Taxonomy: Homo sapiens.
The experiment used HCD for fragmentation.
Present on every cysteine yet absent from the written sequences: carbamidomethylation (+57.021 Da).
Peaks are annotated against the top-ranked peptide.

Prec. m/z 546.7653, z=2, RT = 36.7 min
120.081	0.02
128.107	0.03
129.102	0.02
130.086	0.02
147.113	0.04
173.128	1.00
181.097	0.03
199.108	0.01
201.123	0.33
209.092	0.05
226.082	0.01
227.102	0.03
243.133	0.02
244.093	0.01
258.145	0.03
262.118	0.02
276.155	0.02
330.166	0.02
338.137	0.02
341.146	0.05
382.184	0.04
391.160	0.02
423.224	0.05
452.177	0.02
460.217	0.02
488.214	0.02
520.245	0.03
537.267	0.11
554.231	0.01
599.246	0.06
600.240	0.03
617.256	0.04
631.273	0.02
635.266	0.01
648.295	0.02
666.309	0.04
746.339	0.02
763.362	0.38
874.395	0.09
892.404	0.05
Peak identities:
| m/z | ion |
|---|---|
| 147.113 | y1+ |
| 276.155 | y2+ |
| 423.224 | y3+ |
| 537.267 | y4+ |
| 666.309 | y5+ |
| 763.362 | y6+ |
| 382.184 | y6++ |
| 892.404 | y7+ |
| 201.123 | b2+ |
| 330.166 | b3+ |
| 129.102 | y1-H2O+ |
| 130.086 | y1-NH3+ |
| 258.145 | y2-H2O+ |
| 520.245 | y4-NH3+ |
| 648.295 | y5-H2O+ |
| 746.339 | y6-NH3+ |
| 874.395 | y7-H2O+ |
| 173.128 | a2+ |
| 199.108 | internal EP-CO |
| 209.092 | internal EP-H2O |
| 226.082 | internal EN-H2O |
| 227.102 | internal EP |
| 243.133 | internal LE |
| 244.093 | internal EN |
| 262.118 | internal NF |
| 341.146 | internal PEN |
| 391.160 | internal ENF |
| 488.214 | internal PENF |
| 617.256 | internal PENFE |
| 120.081 | imm(F) |
Candidate: SLEPENFEK
Certainty: very high, 99%
Monoisotopic mass: 1091.5135 Da | Explained intensity: 91% | Precursor neutral mass: 1091.516 Da | Residues whose order the peaks leave open: S1-L2